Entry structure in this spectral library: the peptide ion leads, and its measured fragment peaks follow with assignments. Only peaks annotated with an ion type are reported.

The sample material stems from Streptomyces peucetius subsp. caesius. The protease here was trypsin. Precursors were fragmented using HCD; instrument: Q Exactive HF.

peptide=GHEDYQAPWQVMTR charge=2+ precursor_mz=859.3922
136.08 7 immonium Y
159.09 3 immonium W
167.09 31 a(2)
169.10 3 AP internal
175.12 12 y(1)
195.09 100 b(2)
259.14 3 y(2)-NH3
267.11 6 HE internal
276.17 6 y(2)
292.13 3 YQ internal
296.13 2 a(3)
306.12 11 b(3)-H2O
324.13 34 b(3)
382.13 5 HED internal
407.21 14 y(3)
412.20 9 PWQ internal
421.15 5 b(4)-H2O
439.16 31 b(4)
506.28 10 y(4)
511.27 4 PWQV internal
574.22 11 a(5)
584.21 5 b(5)-H2O
602.22 17 b(5)
634.33 7 y(5)
702.29 3 a(6)
712.27 2 b(6)-H2O
730.28 14 b(6)
773.32 6 a(7)
783.31 5 b(7)-H2O
801.31 21 b(7)
820.42 6 y(6)
830.88 3 y(13)++
917.47 93 y(7)
988.50 49 y(8)
1099.54 9 y(9)-NH3
1116.56 32 y(9)
1279.62 31 y(10)
1394.65 27 y(11)
1505.68 4 y(12)-H2O
1523.70 32 y(12)
Probability correct: 99%

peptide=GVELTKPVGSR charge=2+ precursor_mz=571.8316
84.04 5 immonium E-H2O
84.08 5 immonium K-NH3
86.10 10 immonium L/I
102.06 10 immonium E
129.10 100 a(2)
157.10 59 b(2)
175.12 19 y(1)
215.14 15 LT internal
230.15 18 TK internal
243.13 7 EL internal
258.15 6 y(5)++
286.14 38 b(3)
322.20 7 y(6)++
399.22 7 b(4)
429.26 9 y(8)++
484.78 10 b(10)++
493.78 15 y(9)++
500.27 5 b(5)
515.29 99 y(5)
543.31 6 y(10)++
643.39 38 y(6)
744.44 55 y(7)
857.52 24 y(8)
986.56 16 y(9)
Probability correct: 99%

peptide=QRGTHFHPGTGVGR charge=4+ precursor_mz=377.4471
110.07 100 immonium H
120.08 15 immonium F
155.08 9 PG internal
175.12 13 y(1)
215.11 9 y(2)-NH3
232.14 26 y(2)
257.14 11 HF-CO internal
268.14 12 b(2)-NH3
285.13 8 HF internal
313.18 11 y(7)-H2O++
331.21 6 y(3)
388.23 25 y(4)
432.71 11 b(7)++
489.28 10 y(5)
528.29 7 y(6)-H2O
546.30 25 y(6)
580.29 14 b(5)
643.35 8 y(7)
699.36 23 a(6)
710.34 6 b(6)-NH3
727.36 14 b(6)
Probability correct: 99%